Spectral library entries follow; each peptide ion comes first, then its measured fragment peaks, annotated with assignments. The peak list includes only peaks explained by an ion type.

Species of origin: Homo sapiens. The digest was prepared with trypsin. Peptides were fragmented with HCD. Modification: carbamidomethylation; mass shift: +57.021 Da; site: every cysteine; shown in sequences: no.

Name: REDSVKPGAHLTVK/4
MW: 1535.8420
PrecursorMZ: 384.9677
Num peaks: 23
102.055 14 E immonium
110.071 43 H immonium
129.066 10 internal-GA
129.102 100 y1-18
130.086 32 y1-17
147.112 47 y1
155.081 6 internal-PG
173.128 6 internal-TV-28
201.123 22 internal-TV
215.139 10 internal-LT
246.180 12 y2
347.230 8 y3
354.211 6 y7-18^2
359.850 6 b10^3
401.176 16 b3
411.744 26 y8^2
470.748 10 b9^2
488.209 25 b4
539.275 21 b10^2
559.282 19 a5
587.279 20 b5
715.365 7 b6
725.429 9 y7
Confidence: 0.99